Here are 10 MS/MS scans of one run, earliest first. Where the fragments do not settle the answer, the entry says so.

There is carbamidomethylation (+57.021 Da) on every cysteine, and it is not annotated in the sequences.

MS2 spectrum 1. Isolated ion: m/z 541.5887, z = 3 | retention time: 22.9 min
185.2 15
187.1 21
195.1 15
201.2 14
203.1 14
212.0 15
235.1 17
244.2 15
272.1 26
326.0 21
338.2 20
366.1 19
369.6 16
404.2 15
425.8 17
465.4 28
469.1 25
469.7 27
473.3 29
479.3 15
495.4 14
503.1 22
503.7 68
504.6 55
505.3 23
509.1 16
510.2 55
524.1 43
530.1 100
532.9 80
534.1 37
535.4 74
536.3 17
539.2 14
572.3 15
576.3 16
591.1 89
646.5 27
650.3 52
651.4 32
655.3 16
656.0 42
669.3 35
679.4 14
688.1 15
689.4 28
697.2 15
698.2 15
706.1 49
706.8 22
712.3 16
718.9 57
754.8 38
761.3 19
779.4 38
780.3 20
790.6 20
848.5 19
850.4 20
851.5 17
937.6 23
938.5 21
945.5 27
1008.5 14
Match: NPTETAASAEDMTRK picked at isotope +1 - high
Precursor neutral mass: 1621.744 Da (M+1 peak)
Residues the ladder does not order: T5-A6, T13-K15
Peak annotations:
195.1,b2-NH3
212.0,b2
404.2,y3
425.8,y7 2+
469.1,y8 2+
503.7,y14 3+
535.4,y4
536.3,y4 13C
591.1,y11 2+
650.3,y5
655.3,y12 2+
706.1,y13 2+
754.8,y14 2+
761.3,y6-H2O
779.4,y6
780.3,y6 13C
850.4,y7
937.6,y8
1008.5,y9

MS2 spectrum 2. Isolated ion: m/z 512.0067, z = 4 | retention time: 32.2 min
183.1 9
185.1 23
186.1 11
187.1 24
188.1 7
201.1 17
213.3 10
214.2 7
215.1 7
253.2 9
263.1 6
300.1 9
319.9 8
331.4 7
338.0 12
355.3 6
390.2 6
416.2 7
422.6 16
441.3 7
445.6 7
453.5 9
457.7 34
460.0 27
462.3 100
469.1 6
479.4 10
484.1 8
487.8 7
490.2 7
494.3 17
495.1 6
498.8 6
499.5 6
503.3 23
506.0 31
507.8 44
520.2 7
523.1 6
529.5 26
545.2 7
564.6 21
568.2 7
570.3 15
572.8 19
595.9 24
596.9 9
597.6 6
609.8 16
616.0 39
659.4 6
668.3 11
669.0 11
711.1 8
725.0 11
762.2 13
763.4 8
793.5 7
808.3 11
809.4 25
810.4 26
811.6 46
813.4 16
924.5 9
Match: SLHDALSGHTSNN[Deamidated]IHEAIK - low; SLHDALSGHTSN[Deamidated]NIHEAIK - low
Precursor neutral mass: 2043.998 Da
Peak annotations (best match):
183.1,b2-H2O
201.1,b2
338.0,b3
460.0,y4 or b9 2+
506.0,b5-H2O
529.5,b15 3+
564.6,y10 2+
595.9,b17 3+
616.0,y17 3+
668.3,b13 2+
725.0,b14 2+
793.5,b15 2+
808.3,y7-NH3

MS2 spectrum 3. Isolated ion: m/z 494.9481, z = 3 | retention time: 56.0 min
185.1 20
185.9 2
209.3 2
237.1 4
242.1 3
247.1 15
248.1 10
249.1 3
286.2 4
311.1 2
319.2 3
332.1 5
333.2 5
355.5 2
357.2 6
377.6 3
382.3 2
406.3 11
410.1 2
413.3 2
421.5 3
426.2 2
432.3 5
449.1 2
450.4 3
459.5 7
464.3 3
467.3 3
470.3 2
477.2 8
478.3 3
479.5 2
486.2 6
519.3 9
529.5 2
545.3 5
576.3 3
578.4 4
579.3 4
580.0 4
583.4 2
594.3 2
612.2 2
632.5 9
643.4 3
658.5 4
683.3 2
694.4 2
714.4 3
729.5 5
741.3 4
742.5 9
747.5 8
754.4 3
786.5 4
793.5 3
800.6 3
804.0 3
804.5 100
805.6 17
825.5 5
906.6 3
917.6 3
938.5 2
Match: RPN[Deamidated]GVSAAALLVGEK - fairly high
Mass error: +1.5 ppm
Precursor neutral mass: 1481.822 Da
Residues the ladder does not order: R1-N3, V5-A7, G13-K15
Peak annotations:
185.1,b3 2+
237.1,b2-NH3
333.2,y3
413.3,b9 2+
426.2,b4
432.3,y4
529.5,y11 2+
658.5,y6
729.5,y7
754.4,b8
800.6,y8
825.5,b9
938.5,b10

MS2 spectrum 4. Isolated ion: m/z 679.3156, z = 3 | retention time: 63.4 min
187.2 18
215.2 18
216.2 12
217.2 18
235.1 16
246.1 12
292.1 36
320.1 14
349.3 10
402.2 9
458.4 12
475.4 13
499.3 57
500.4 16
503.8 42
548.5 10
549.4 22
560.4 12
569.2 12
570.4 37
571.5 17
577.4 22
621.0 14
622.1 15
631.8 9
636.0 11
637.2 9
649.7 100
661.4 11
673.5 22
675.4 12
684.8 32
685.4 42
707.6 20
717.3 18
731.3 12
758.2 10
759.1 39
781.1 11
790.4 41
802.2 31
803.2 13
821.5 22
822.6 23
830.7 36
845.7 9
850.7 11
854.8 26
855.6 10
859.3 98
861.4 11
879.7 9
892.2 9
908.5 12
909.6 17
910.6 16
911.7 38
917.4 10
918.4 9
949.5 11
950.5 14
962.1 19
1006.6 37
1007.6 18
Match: GN[Deamidated]FGGSFAGSFGGAGGHAPGVAR - fairly high
Mass error: -2.3 ppm
Precursor neutral mass: 2034.925 Da
Residues the ladder does not order: G1-F3, S6-F7, G13-A14, G15-H17, G20-V21, A22-R23
Peak annotations:
246.1,y2
292.1,a3
320.1,b3
402.2,y4
475.4,y11 2+
499.3,y5
500.4,y5 13C
503.8,y12 2+
570.4,y6
571.5,y6 13C
577.4,y13 2+
621.0,y14 2+
649.7,y15 2+
673.5,parent-H2O 3+
684.8,y16 2+
802.2,y18 2+
821.5,y9
830.7,y19 2+
859.3,y20 2+
949.5,y11
1006.6,y12
1007.6,y12 13C

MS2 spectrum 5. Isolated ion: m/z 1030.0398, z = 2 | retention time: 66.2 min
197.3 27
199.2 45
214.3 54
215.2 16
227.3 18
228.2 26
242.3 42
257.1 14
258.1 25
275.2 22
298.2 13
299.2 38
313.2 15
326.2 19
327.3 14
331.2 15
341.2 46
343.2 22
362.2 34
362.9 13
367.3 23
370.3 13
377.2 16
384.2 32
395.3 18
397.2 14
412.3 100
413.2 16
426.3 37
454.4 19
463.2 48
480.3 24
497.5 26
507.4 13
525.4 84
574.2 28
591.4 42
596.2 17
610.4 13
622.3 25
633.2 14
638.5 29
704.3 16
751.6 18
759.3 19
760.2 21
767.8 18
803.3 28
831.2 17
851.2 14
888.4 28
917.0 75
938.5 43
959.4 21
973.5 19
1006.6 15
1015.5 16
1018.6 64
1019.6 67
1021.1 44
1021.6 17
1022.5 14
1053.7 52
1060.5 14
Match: LIGGLAIACHDSFIQTSQK - high
Mass error: +4.0 ppm
Precursor neutral mass: 2058.065 Da
Residues the ladder does not order: A8-H10, S12-I14, Q18-K19
Peak annotations:
199.2,a2
227.3,b2
257.1,y2-H2O
258.1,y2-NH3
275.2,y2
313.2,a4
341.2,b4
362.2,y3
454.4,b5
463.2,y4
525.4,b6
591.4,y5
610.4,a7
638.5,b7
888.4,y16 2+
917.0,y17 2+
938.5,y8
973.5,y18 2+
1006.6,b10
1021.1,parent-H2O 2+
1053.7,y9

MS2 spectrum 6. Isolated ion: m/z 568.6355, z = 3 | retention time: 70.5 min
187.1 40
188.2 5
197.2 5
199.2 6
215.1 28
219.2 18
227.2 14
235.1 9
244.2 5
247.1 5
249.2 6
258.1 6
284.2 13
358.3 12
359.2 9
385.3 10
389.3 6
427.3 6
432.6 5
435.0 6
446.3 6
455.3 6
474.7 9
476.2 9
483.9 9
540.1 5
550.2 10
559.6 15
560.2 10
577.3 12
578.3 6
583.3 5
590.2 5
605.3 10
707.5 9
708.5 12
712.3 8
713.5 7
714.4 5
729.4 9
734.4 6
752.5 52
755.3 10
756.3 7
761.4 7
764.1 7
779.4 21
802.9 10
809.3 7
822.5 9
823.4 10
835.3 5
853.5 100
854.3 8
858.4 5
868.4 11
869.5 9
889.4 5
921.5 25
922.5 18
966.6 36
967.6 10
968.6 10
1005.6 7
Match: VFDSGVMVIELQTHK picked at isotope +1 - fairly high; VFDSGVMVIELQ[Deamidated]THK - very low
Precursor neutral mass: 1702.885 Da (M+1 peak)
Residues the ladder does not order: D3-V6, M7-V8, E10-Q12
Peak annotations (best match):
219.2,a2
247.1,b2
284.2,y2
385.3,y3
435.0,y7 2+
474.7,b9 2+
550.2,y9 2+
577.3,a6
605.3,b6
755.3,y6
779.4,b14 2+
802.9,y14 2+
835.3,b8
868.4,y7

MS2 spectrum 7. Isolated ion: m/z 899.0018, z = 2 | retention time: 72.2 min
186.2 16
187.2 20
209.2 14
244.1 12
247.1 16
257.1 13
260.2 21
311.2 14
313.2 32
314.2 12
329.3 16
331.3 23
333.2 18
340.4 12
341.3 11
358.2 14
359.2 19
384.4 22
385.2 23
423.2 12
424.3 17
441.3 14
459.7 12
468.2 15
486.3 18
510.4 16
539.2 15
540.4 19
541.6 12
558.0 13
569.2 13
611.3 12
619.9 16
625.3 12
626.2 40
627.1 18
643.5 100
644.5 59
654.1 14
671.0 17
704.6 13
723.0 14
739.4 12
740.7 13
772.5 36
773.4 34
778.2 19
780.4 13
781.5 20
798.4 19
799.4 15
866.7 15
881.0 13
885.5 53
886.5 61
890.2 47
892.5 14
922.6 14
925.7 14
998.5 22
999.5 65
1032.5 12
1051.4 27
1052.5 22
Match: TAGQQALQILEPSQALK picked at isotope +1 - high
Precursor neutral mass: 1795.989 Da (M+1 peak)
Residues the ladder does not order: T1-Q4, A6-Q8, P12-Q14, L16-K17
Peak annotations:
260.2,y2
313.2,y3-H2O
331.3,y3
358.2,b4
441.3,y4-H2O
468.2,b5-H2O
486.3,b5
643.5,y6
772.5,y7
780.4,b8-H2O
781.5,b8-NH3
798.4,b8
885.5,y8
998.5,y9

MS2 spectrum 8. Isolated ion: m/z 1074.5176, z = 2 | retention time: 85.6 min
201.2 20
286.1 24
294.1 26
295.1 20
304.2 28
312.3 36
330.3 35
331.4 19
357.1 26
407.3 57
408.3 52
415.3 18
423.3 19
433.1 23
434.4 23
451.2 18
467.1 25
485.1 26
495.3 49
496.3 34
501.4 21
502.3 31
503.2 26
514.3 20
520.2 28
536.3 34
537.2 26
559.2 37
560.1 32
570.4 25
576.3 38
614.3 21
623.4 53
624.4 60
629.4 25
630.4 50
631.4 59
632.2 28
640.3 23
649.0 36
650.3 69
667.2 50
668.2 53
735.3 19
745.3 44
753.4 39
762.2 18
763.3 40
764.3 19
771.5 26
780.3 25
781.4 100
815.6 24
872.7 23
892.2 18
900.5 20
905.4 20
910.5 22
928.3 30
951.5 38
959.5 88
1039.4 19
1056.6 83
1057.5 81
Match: EVTLQSLEENVCDAPSLSR picked at isotope +1 - high
Precursor neutral mass: 2147.021 Da (M+1 peak)
Residues the ladder does not order: E1-T3, L4-L7, E9-V11, P15-R19
Peak annotations:
201.2,a2
330.3,b3
415.3,a4
559.2,y5
624.4,y11 2+
630.4,y6
640.3,b6-H2O
745.3,y7
753.4,b7-H2O
771.5,b7
900.5,b8
905.4,y8

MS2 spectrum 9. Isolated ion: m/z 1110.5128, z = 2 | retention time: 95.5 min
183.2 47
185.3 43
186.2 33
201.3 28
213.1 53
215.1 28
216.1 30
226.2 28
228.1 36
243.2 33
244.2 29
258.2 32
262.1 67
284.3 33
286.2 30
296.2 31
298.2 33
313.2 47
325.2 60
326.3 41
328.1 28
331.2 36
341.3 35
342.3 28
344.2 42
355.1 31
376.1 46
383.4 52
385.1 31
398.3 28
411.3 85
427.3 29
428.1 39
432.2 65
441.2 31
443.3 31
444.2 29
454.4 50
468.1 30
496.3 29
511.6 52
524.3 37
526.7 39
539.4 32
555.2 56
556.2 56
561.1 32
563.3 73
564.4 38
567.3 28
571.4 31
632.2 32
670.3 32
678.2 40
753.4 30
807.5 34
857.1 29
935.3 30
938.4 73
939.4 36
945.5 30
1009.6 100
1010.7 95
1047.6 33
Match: QSDPLNDDVLLAMEDMGLDK picked at isotope +1 - high
Precursor neutral mass: 2219.011 Da (M+1 peak)
Residues the ladder does not order: Q1-S2, L5-A12, G17-L18, D19-K20
Peak annotations:
216.1,b2
262.1,y2
331.2,b3
428.1,b4
432.2,y4
563.3,y5
678.2,y6
753.4,b7-NH3
807.5,y7
938.4,y8
939.4,y8 13C

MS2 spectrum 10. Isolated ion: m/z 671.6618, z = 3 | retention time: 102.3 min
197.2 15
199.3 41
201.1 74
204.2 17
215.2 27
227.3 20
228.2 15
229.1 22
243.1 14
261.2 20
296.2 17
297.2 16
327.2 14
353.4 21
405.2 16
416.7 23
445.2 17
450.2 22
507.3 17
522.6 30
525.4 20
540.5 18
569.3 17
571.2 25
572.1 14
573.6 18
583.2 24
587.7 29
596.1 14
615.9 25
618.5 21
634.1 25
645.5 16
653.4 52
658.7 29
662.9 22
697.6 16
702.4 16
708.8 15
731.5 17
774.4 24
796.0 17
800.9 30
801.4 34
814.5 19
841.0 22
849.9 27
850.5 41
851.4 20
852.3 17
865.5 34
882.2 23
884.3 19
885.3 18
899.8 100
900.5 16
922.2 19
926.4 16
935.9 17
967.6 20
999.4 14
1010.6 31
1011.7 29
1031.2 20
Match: no peptide assigned
Precursor neutral mass: 2011.964 Da

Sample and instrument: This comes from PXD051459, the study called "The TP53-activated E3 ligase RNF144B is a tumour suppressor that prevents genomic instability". Sample source (organism): Mus musculus. Recorded for this sample: material: oncogene-expressing (E1A, HRas G12V) mouse embryonic fibroblasts; genotype: Rnf144b knockdown (shRNA); medium: DMEM with 10% FBS. Protein digestion was performed with trypsin. Acquisition: HCD on Orbitrap Eclipse. MS2 resolution: low (0.5 m/z tolerance).